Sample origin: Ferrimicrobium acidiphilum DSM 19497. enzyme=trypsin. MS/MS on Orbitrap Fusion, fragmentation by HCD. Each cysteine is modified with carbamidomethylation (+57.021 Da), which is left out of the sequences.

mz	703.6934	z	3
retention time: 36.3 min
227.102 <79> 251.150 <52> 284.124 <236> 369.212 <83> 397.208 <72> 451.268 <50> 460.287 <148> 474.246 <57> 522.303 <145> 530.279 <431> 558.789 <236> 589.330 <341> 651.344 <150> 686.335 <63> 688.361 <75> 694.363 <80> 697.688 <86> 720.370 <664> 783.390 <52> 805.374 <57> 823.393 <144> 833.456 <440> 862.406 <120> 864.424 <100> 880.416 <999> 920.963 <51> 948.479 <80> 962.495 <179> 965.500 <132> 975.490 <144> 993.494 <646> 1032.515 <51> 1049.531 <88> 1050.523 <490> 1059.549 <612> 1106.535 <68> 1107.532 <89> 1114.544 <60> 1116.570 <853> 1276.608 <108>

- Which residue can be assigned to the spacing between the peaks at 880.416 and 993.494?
  Observed 113.078, residue mass 113.084, matched to leucine or isoleucine (L/I).

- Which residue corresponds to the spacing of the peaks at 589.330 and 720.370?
  A difference of 131.040 is observed; it matches methionine (M), residue mass 131.040.

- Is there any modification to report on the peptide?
  Negative.

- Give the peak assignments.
  y4+ 460.287, y5+ +E 589.330, y6+ +M 720.370, y7+ +I 833.456, y8+ +E 962.495, y9+ +P 1059.549, y9++ 530.279, y10+ +G 1116.570, y10++ 558.789, b2+ +HI 251.150, b4+ +TV 451.268, b5+ +A 522.303, b6+ +E 651.344, b8+ +GD 823.393, b9+ +G 880.416, b10+ +I 993.494, b11+ +G 1050.523, b13+ +PE 1276.608, y18-H2O++ 920.963, b9-H2O+ 862.406, b10-H2O+ 975.490, b11-H2O+ 1032.515, a10+ 965.500, precursor-H2O+++ 697.688, internal PE 227.102, internal GPE 284.124, internal IGPE 397.208

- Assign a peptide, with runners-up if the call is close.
  HITVAEGDGIGPEIMEATLR
Assignment confidence: firm, 99%
Could also be: none close

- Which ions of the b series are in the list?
  b2, b4, b5, b6, b8, b9, b10, b11 and b13.

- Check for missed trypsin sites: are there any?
  No, none.

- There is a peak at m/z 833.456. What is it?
  m/z 833.456, ion y7+, the last 7 residues (IMEATLR), charge 1+.

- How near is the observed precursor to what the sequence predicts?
  Against the calculated m/z of 703.6930, the error is +0.6 ppm.